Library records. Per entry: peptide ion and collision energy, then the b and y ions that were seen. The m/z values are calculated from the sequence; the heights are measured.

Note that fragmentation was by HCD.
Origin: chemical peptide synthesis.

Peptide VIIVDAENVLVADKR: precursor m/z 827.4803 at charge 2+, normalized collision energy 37
<pre>
(1441.8009) 16 y13
(1328.7168) 26 y12
(1229.6484) 40 y11
(1114.6215) 26 y10
(1043.5844) 13 y9
(914.5418) 20 y8
(800.4988) 8 y7
(701.4304) 21 y6
(664.8621) 2 y12++
(588.3464) 10 y5
(489.2780) 10 y4
(418.2408) 4 y3
(326.2438) 24 b3
(303.2139) 95 y2
(213.1598) 100 b2
(175.1190) 25 y1
</pre>

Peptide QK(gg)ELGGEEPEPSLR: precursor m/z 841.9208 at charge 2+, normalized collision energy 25
<pre>
(1312.6379) 52 y12
(1211.5538) 9 b10
(1183.5953) 47 y11
(1070.5112) 100 y10
(1013.4898) 38 y9
(985.4585) 15 b8
(956.4683) 9 y8
(856.4159) 5 b7
(827.4258) 38 y7
(777.8915) 14 y13++
(698.3832) 95 y6
(613.3304) 7 b4
(601.3304) 6 y5
(500.2463) 18 b3
(472.2878) 62 y4
(371.2037) 17 b2
(288.2030) 5 y2
(175.1190) 12 y1
</pre>

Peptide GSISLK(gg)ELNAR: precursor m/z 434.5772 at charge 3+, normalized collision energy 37
<pre>
(1044.5796) 5 y8
(957.5476) 4 y7
(844.4636) 37 y6
(602.3256) 100 y5
(479.2774) 4 y7++
(473.2831) 71 y4
(458.2609) 2 b5
(422.7354) 13 y6++
(360.1990) 53 y3
(345.1768) 4 b4
(258.1448) 3 b3
(246.1561) 16 y2
(175.1190) 25 y1
(145.0608) 11 b2
</pre>